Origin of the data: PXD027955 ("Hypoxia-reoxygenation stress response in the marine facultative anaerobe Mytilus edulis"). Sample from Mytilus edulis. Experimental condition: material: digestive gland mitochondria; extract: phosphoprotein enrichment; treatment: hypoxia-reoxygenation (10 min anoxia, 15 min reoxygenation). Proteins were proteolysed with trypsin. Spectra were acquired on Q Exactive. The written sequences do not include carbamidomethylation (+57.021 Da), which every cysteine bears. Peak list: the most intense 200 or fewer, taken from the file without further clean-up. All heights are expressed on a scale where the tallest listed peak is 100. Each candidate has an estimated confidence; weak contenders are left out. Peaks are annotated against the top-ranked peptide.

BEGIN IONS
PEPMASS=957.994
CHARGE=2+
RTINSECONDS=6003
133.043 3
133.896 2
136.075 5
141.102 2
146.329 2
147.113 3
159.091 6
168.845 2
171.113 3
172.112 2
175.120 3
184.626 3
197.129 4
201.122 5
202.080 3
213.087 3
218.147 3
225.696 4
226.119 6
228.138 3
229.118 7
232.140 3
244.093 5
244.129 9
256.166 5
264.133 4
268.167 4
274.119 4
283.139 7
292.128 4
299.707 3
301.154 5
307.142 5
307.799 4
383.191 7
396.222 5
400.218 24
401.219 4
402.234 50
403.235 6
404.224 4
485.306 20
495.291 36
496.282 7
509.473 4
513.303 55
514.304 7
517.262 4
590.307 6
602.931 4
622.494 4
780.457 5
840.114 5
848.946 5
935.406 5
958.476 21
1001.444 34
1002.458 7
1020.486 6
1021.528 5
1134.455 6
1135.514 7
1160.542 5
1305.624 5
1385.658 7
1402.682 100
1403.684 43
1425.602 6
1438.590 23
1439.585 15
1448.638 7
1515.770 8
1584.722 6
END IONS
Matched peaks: y1 +K 147.113, y4 +PGT 402.234, y5 +D 517.262, y9 1020.486, y10 +D 1135.514, y12 +AV 1305.624, y13 +P 1402.682, y14 +L 1515.770, b4 400.218, b5 +L 513.303, b8 +PAV 780.457, y13-NH3 1385.658, b4-NH3 383.191, b5-H2O 495.291, b5-NH3 496.282, a3 244.129, a5 485.306, internal AV 171.113, internal DL-CO 201.122, internal DP 213.087, internal DL 229.118, internal EN 244.093, internal PAV 268.167, b4 13C 401.219, y4 13C 403.235, b5 13C 514.304, y13 13C 1403.684
Possible sequences: {"VGDKLPAVDLFENDPGTK": 0.90}
Explained intensity: 61%; Backbone bonds with an ion: 8 of 17; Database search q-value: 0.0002; Protein match: Peroxiredoxin-5 (MEDL_38840, A0A8S3T2U7); Protein positions: 36-53; Taxon: Mytilus edulis